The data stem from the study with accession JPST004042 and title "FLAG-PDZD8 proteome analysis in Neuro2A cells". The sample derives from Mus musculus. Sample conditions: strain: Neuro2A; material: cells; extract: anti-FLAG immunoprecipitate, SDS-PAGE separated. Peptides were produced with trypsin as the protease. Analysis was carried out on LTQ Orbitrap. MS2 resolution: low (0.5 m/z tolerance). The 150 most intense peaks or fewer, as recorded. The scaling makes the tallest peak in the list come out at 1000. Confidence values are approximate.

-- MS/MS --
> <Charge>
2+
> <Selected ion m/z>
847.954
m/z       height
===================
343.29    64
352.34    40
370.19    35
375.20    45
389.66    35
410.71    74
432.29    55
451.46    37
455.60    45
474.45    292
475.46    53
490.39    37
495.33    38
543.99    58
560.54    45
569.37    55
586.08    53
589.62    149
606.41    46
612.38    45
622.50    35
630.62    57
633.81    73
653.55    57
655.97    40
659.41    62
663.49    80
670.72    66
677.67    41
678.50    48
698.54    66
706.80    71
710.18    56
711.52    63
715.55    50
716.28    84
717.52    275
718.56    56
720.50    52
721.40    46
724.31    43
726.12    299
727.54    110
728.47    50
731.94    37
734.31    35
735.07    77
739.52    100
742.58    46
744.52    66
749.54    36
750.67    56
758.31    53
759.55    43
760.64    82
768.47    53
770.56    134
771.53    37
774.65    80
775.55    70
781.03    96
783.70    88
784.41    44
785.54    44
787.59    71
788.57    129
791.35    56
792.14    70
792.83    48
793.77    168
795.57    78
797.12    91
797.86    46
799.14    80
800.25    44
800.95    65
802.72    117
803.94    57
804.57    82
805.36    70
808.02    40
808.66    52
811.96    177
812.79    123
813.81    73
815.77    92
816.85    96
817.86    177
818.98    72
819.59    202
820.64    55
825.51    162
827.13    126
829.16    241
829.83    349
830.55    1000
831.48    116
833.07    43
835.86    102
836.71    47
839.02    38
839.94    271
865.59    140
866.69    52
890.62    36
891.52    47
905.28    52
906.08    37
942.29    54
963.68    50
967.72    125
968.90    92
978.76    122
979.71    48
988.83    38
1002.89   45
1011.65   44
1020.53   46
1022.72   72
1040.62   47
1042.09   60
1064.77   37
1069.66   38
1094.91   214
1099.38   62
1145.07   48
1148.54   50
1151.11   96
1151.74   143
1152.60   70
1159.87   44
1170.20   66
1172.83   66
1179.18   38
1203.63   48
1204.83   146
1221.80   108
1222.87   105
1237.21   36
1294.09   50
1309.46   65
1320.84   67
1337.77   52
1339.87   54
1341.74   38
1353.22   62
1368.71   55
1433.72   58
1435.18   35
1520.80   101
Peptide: ILEEENHIKDVLSR
Est. probability: 99%
PTMs: none
Calculated mass: 1693.8999 Da
Bonds covered: 8 of 13
Source protein: Exportin-5 (Xpo5, Q924C1)
Protein positions: 105-118
Protein's organism: Mus musculus
Precursor neutral mass: 1693.893 Da
Explained peaks:
m/z 474.45: y4
m/z 475.46: y4 isotope
m/z 589.62: y5
m/z 711.52: b6-NH3
m/z 717.52: y6
m/z 718.56: y6 isotope
m/z 830.55: y7
m/z 831.48: y7 isotope
m/z 865.59: b7
m/z 866.69: b7 isotope
m/z 967.72: y8
m/z 968.90: y8 isotope
m/z 978.76: b8
m/z 979.71: b8 isotope
m/z 1203.63: b10-H2O
m/z 1204.83: b10-NH3
m/z 1221.80: b10
m/z 1222.87: b10 isotope
m/z 1320.84: b11
m/z 1339.87: y11
m/z 1520.80: b13